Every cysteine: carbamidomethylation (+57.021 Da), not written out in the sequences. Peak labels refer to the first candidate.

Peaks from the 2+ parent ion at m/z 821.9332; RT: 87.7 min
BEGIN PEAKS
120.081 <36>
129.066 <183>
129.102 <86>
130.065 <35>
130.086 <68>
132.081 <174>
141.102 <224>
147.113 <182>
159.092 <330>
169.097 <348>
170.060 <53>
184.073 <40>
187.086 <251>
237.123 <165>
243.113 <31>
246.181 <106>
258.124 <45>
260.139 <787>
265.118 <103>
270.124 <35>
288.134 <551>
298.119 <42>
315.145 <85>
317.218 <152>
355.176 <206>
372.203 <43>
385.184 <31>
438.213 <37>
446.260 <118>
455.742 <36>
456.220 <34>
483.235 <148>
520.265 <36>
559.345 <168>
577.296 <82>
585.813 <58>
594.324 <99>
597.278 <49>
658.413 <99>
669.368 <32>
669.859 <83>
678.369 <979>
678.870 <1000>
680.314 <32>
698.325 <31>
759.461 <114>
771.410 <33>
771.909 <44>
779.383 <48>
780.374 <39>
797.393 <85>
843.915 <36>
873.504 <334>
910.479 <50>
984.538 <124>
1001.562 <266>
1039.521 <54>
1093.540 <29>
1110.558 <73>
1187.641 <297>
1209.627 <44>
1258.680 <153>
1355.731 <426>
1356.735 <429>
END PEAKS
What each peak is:
y_1-H2O 129.102
y_1-NH3 130.086
internal PA-CO 141.102
y_1 147.113
immonium W 159.092
internal PA 169.097
y_2 246.181
internal AW 258.124
a_2 260.139
b_2-H2O 270.124
b_2 288.134
internal WQ 315.145
y_3 317.218
internal WPA 355.176
b_3 385.184
b_4-H2O 438.213
y_4 446.260
b_4 456.220
internal PAWQ 483.235
y_5 559.345
y_10-NH3²⁺ 585.813
y_10²⁺ 594.324
internal PAWQN 597.278
y_6 658.413
y_12-H2O²⁺ 669.368
y_12-NH3²⁺ 669.859
y_12²⁺ 678.369
y_12²⁺ isotope 678.870
internal PAWQNT 698.325
y_7 759.461
y_13²⁺ 771.410
y_13²⁺ isotope 771.909
y_8 873.504
y_9-NH3 984.538
y_9 1001.562
y_10 1187.641
y_11 1258.680
y_12 1355.731
y_12 isotope 1356.735
Candidate peptides:
1. TWPAWQNTVLEAVK, near certain, 99%
PTMs: none; Chemical formula: C77H115N19O21; Theoretical neutral mass: 1641.8515 Da; Precursor error: +0.2 ppm; Explained intensity: 82%; Backbone bonds with an ion: 13 of 13; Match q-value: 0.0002; Precursor neutral mass: 1641.852 Da; Order not shown by the fragments: none

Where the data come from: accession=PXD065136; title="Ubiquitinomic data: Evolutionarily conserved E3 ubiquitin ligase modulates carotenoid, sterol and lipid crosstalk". Species: Phaffia rhodozyma. Recorded for this sample: strain: CBS 6938; genotype: wild type; material: cells; time: 12 h culture; extract: K-ε-GG ubiquitin remnant peptide enrichment. Proteolytic enzyme: trypsin. Instrument used: Q Exactive HF-X. Fragmentation used: HCD.